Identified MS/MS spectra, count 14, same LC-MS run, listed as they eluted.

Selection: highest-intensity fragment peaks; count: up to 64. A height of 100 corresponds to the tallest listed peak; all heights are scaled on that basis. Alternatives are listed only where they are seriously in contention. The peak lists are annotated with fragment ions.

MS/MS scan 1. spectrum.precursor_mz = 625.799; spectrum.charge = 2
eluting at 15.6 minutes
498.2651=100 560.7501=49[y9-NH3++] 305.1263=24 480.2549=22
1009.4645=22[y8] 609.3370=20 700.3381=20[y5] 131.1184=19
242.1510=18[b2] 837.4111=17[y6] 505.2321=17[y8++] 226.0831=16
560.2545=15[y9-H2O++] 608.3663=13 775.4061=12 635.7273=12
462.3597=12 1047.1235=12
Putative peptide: IQGDHAQYYR - fairly high
Molecular formula: C55H79N17O17
Calculated monoisotopic mass: 1249.5840 Da
Cleavages seen: 3 of 9
Protein match: 26S proteasome non-ATPase regulatory subunit 13 (PSYICH_LOCUS3380, A0A9P0GA17)
Residues: 174-183
Residues whose order the peaks leave open: I1-Q2, G3-D4, A6-R10

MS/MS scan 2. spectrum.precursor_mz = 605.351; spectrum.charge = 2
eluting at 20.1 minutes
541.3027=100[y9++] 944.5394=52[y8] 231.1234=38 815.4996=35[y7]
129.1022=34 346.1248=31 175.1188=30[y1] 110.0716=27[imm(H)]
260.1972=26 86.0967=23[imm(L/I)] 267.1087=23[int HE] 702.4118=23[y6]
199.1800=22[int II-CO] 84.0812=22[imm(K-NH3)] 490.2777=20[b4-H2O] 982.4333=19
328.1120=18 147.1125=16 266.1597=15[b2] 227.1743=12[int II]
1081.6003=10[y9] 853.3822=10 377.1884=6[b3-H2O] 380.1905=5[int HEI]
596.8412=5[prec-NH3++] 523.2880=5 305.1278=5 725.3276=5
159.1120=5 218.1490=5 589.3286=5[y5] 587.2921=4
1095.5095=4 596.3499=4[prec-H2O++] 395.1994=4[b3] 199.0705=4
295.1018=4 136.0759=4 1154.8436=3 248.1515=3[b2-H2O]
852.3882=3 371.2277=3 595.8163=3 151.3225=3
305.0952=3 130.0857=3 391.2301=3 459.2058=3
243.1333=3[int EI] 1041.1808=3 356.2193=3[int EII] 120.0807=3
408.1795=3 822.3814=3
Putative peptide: KHEIIVLSDR - high
Molecular formula: C53H92N16O16
Calculated monoisotopic mass: 1208.6877 Da
Cleavages seen: 6 of 9
Protein match: Glutamate synthase [NADH] (PSYICH_LOCUS5645, A0A9P0GCQ0)
Residues: 625-634
Residues whose order the peaks leave open: V6-D9

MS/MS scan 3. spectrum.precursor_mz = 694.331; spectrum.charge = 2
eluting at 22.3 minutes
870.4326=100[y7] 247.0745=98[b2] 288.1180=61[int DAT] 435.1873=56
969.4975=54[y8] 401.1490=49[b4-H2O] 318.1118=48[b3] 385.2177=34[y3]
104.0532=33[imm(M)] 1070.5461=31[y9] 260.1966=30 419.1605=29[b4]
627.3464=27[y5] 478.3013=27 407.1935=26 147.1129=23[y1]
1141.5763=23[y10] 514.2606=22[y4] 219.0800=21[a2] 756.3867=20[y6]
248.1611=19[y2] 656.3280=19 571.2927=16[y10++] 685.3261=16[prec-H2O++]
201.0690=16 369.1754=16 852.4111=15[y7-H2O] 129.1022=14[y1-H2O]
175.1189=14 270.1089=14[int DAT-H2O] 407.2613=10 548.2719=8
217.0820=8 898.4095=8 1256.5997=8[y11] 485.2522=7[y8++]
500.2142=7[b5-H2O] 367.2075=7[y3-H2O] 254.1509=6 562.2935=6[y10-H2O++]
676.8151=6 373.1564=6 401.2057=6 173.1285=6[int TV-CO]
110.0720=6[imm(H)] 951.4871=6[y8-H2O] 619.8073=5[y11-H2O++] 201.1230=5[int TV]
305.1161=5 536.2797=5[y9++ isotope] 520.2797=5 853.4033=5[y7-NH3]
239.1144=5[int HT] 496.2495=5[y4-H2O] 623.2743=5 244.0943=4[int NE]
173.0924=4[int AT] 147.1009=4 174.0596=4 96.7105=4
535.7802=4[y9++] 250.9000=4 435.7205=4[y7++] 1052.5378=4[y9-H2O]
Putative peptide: MDATVNELEHTK - high
Molecular formula: C57H94N16O22S
Calculated monoisotopic mass: 1386.6449 Da
Cleavages seen: 11 of 11
Protein match: Protein disulfide-isomerase (PSYICH_LOCUS9341, A0A9P0GF67)
Residues: 426-437
Residues whose order the peaks leave open: none

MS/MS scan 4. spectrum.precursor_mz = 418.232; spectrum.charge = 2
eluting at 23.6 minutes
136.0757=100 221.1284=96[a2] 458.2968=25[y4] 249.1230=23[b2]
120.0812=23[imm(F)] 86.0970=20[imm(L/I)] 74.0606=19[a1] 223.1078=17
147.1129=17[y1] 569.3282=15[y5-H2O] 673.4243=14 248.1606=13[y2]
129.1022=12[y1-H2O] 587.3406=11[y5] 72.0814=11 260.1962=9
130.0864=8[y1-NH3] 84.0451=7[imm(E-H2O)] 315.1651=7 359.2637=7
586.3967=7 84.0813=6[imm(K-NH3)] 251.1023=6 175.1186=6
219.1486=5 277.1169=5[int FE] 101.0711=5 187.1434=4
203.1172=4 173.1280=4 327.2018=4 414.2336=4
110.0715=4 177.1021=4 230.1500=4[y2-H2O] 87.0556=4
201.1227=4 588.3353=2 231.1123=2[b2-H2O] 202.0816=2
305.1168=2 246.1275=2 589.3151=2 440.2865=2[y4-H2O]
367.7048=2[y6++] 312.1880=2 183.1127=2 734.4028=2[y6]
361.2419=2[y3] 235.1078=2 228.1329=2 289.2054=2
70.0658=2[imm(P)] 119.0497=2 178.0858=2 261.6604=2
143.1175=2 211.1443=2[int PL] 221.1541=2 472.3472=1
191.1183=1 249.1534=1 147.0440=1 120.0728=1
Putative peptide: TFEPLTK - high
Molecular formula: C39H62N8O12
Calculated monoisotopic mass: 834.4487 Da
Cleavages seen: 6 of 6
Protein match: Heat shock protein 83 (PSYICH_LOCUS3744, A0A9P0CMD7)
Residues: 610-616
Residues whose order the peaks leave open: none

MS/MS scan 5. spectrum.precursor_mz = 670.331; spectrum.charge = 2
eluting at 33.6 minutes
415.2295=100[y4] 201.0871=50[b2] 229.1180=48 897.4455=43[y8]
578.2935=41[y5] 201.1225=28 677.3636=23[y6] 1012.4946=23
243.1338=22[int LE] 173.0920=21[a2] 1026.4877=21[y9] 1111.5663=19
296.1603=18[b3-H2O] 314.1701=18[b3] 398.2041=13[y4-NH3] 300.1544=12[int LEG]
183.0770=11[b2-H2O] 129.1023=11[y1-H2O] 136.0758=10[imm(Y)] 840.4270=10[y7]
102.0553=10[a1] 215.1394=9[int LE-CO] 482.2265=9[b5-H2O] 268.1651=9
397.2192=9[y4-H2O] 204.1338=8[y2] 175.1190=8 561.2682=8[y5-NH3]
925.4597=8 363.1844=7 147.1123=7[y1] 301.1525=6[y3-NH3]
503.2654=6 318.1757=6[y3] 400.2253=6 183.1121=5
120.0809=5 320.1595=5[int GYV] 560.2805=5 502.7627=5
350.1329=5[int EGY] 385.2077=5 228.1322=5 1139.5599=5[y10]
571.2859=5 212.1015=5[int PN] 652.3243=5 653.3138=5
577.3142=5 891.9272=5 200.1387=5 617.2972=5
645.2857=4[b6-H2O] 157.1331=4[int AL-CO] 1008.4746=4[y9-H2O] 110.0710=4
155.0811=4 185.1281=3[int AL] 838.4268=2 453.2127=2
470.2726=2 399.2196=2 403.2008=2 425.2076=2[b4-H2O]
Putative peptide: EALEGYVYPNGK - high
Molecular formula: C61H90N14O20
Calculated monoisotopic mass: 1338.6456 Da
Cleavages seen: 10 of 11
Protein match: Mitochondrial enolase superfamily member 1 (PSYICH_LOCUS1405, A0A9P0G2T3)
Residues: 521-532
Residues whose order the peaks leave open: E1-A2

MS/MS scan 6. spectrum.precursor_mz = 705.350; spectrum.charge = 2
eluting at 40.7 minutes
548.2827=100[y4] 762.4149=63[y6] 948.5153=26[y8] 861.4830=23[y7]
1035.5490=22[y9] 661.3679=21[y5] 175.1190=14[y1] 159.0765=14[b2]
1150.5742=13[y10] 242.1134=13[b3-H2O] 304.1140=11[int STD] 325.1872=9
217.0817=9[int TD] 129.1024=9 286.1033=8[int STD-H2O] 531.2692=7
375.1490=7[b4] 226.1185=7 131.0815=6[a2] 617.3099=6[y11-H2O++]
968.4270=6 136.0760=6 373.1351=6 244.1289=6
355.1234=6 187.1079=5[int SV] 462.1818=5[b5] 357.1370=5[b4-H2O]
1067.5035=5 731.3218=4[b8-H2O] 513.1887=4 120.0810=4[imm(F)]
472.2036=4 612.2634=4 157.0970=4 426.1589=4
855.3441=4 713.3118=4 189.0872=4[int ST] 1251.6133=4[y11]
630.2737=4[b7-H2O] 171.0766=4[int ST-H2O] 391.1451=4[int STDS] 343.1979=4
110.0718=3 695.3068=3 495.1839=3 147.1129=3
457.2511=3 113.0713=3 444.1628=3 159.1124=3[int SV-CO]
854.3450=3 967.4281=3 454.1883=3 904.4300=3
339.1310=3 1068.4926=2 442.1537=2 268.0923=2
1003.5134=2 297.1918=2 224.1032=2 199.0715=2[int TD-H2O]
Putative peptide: ASTDSSVTIPFER - high
Molecular formula: C60H96N16O23
Calculated monoisotopic mass: 1408.6834 Da
Cleavages seen: 9 of 12
Residues whose order the peaks leave open: A1-S2, P10-E12

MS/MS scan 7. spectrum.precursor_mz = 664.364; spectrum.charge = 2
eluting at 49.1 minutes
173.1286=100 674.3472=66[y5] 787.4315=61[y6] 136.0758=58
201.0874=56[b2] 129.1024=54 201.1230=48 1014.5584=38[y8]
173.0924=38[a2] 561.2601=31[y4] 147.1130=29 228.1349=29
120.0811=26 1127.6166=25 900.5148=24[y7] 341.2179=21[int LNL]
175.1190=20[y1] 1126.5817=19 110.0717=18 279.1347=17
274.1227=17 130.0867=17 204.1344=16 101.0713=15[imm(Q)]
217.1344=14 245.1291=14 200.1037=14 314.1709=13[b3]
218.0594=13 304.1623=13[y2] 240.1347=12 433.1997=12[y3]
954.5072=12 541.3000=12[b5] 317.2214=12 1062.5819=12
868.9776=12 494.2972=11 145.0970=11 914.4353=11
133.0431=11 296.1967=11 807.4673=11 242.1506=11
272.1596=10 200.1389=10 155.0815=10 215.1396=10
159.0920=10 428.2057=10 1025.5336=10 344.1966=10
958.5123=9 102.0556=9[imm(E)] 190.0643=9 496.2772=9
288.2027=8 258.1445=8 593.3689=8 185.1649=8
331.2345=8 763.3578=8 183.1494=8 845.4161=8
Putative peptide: AELNLLLQEER - high
Molecular formula: C57H98N16O20
Calculated monoisotopic mass: 1326.7143 Da
Cleavages seen: 9 of 10
Protein match: ADP-ribosylation factor-like protein 2 (PSYICH_LOCUS10946, A0A9P0CZP5)
Residues: 104-114
Residues whose order the peaks leave open: A1-E2

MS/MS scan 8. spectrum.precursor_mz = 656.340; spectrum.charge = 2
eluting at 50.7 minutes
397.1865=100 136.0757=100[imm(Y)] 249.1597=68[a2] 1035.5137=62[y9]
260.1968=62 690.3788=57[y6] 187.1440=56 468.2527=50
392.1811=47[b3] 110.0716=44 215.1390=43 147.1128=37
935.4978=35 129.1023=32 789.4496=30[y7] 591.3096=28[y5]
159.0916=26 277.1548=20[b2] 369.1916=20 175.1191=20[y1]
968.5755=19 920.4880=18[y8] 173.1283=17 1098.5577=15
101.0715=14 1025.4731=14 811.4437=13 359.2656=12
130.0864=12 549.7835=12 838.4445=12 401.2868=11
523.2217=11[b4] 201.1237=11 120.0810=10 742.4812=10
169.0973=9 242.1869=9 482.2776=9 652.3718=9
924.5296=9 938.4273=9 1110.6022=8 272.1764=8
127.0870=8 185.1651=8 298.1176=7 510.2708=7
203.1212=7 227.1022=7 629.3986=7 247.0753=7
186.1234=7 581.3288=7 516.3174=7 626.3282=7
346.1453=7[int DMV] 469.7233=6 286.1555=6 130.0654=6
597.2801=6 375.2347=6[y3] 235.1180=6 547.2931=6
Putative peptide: YLDMVVSESLR - fairly high
Molecular formula: C57H94N14O19S
Calculated monoisotopic mass: 1310.6540 Da
Cleavages seen: 7 of 10
Residues whose order the peaks leave open: Y1-L2, S7-E8, S9-L10

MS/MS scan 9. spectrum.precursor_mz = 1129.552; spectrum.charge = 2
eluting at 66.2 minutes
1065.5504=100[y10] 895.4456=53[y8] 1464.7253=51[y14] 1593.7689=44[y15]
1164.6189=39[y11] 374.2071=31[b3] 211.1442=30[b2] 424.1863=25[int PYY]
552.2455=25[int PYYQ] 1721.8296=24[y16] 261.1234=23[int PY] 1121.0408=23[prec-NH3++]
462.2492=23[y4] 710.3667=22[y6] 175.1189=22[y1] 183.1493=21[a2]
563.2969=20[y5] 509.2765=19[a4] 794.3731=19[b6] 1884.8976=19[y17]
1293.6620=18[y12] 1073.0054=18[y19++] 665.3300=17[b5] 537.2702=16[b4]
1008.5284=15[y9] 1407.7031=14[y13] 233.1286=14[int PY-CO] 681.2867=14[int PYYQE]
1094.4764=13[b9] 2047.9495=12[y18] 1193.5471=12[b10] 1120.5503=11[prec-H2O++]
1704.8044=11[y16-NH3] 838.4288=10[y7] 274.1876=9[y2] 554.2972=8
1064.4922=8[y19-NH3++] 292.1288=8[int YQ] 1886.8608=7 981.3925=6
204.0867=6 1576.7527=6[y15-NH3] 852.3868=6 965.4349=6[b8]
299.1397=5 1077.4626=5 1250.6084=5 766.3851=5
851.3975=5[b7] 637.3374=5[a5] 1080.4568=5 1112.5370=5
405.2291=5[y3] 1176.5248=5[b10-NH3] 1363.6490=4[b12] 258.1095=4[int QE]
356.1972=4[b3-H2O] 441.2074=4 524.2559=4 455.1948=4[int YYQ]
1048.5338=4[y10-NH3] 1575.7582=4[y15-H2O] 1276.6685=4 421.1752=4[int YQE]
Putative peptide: LPYYQEGNEVGLGQFTGMVR - high
Molecular formula: C101H152N26O31S
Calculated monoisotopic mass: 2257.0838 Da
Cleavages seen: 19 of 19
Protein match: Glutathione S-transferase (PSYICH_LOCUS7265, A0A9P0CW63)
Residues: 193-212
Residues whose order the peaks leave open: none

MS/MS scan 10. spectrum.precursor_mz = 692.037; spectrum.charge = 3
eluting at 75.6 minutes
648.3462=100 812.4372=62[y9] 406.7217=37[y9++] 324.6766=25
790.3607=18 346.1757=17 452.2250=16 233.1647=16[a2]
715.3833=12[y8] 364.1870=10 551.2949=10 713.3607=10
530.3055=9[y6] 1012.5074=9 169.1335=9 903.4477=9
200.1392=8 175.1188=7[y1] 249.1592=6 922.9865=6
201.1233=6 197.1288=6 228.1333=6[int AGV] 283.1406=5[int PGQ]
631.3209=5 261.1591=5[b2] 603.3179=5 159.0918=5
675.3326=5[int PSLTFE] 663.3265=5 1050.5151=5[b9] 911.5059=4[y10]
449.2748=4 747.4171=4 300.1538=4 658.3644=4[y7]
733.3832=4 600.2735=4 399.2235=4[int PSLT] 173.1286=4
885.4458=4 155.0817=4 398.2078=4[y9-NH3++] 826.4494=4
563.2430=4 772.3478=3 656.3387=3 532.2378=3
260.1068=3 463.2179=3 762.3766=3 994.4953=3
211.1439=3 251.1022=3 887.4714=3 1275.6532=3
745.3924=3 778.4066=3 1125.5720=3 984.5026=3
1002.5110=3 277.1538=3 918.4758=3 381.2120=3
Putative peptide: FIPSLTFEDIVPGQGAAGVR - fairly high
Molecular formula: C95H148N24O28
Calculated monoisotopic mass: 2073.0895 Da
Cleavages seen: 8 of 19
Protein match: L-2-hydroxyglutarate dehydrogenase, mitochondrial (PSYICH_LOCUS177, A0A9P0C852)
Residues: 367-386
Residues whose order the peaks leave open: F1-I2, P3-D9, G15-V19

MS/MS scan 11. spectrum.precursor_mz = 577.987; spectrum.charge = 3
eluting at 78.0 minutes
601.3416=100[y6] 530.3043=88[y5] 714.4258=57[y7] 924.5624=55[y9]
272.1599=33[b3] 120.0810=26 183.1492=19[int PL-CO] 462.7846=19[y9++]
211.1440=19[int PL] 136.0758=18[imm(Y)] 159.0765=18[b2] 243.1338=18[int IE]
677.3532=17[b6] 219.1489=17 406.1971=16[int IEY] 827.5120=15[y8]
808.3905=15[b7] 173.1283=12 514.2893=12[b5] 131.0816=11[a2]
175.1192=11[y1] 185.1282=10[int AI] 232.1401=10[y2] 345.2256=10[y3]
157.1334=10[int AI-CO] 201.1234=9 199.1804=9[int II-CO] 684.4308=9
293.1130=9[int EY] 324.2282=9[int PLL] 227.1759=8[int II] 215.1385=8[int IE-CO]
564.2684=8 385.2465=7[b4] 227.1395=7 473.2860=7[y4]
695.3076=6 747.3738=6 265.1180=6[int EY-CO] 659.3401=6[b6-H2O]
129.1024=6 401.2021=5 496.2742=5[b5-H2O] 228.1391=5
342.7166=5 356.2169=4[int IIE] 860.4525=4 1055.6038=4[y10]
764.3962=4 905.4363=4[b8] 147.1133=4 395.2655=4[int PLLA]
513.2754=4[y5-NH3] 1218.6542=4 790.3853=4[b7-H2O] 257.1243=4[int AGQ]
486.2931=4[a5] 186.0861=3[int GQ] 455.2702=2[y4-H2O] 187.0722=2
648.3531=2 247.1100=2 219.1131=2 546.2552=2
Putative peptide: SAIIEYMPLLAGQLGR - high
Molecular formula: C78H130N20O22S
Calculated monoisotopic mass: 1730.9389 Da
Cleavages seen: 14 of 15
Protein match: Protein phosphatase PP2A regulatory subunit A (PSYICH_LOCUS15437, A0A9P0D5U4)
Residues: 423-438
Residues whose order the peaks leave open: S1-A2

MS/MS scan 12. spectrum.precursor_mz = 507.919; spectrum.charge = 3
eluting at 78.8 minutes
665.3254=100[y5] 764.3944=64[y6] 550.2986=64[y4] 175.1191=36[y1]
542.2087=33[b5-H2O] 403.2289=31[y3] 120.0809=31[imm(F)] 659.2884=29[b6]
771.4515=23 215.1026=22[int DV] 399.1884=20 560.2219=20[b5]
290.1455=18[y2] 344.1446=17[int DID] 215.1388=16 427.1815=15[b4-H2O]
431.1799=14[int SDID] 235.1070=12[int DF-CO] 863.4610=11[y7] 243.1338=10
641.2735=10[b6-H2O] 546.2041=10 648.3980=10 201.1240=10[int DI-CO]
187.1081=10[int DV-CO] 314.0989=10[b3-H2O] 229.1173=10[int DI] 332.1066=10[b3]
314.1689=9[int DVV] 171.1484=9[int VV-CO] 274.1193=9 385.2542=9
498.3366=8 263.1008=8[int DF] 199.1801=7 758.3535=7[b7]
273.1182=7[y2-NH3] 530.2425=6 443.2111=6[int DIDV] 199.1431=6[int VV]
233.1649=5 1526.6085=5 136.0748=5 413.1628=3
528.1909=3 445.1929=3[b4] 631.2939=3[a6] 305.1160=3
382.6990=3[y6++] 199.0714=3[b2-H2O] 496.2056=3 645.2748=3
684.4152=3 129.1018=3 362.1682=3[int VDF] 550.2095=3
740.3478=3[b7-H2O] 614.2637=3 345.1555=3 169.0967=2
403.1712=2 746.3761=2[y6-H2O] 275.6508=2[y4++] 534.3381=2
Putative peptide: ESDIDVVVDFIDR - high
Molecular formula: C66H104N16O25
Calculated monoisotopic mass: 1520.7359 Da
Cleavages seen: 10 of 12
Protein match: Serine hydroxymethyltransferase (PSYICH_LOCUS1901, A0A9P0CFD9)
Residues: 434-446
Residues whose order the peaks leave open: E1-D3

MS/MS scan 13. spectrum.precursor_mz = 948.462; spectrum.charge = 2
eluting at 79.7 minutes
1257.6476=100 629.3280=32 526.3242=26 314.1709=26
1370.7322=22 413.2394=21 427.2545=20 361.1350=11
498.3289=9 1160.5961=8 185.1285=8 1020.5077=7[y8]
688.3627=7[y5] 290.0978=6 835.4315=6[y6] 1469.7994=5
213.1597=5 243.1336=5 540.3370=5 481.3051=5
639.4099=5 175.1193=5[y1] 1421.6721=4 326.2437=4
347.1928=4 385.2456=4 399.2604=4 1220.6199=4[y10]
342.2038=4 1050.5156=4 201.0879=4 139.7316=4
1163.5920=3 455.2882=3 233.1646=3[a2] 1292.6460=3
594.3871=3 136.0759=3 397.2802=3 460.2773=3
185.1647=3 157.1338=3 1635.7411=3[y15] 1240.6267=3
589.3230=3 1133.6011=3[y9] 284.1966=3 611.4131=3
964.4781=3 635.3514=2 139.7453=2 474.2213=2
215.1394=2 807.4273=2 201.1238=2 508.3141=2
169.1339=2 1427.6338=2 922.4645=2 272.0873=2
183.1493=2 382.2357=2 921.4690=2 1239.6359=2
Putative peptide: IFGGDDASLGQFPWMVR - fairly high
Molecular formula: C87H126N22O24S
Calculated monoisotopic mass: 1894.9036 Da
Cleavages seen: 7 of 16
Protein match: Peptidase S1 domain-containing protein (PSYICH_LOCUS5028, A0A9P0G6S8)
Residues: 3-19
Residues whose order the peaks leave open: I1-F2, G3-A7, G10-Q11, P13-V16

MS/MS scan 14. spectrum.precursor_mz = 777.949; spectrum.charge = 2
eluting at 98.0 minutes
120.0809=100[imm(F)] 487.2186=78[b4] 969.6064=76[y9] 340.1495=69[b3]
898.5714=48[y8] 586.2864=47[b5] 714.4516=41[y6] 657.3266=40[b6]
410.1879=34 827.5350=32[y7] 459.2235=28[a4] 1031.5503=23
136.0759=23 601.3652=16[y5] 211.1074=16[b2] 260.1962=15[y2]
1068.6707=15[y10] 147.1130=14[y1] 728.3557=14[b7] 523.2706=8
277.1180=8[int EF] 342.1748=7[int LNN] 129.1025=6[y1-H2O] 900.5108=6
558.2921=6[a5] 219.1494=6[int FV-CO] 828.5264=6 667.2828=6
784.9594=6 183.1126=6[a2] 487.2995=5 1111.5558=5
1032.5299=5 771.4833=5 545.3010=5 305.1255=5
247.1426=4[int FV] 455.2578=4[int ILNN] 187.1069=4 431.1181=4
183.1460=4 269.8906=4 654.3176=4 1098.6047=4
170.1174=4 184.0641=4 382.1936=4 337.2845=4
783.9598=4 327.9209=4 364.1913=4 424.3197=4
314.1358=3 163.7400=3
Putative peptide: (-17.03)-QVEFVAAILNNLLK - high
Molecular formula: C73H119N17O20
Calculated monoisotopic mass: 1553.8817 Da
Cleavages seen: 10 of 13
Protein match: Rho GTPase-activating protein 190 (PSYICH_LOCUS8433, A0A9P0CZB2)
Residues: 174-187
Residues whose order the peaks leave open: Q1-V2, N10-L12

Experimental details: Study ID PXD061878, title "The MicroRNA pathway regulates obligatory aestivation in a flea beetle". The analysed material came from Psylliodes chrysocephalus. The sample: material: whole body, adult females (pool of 4). enzyme=trypsin. Note that the data were acquired on Q Exactive with HCD fragmentation.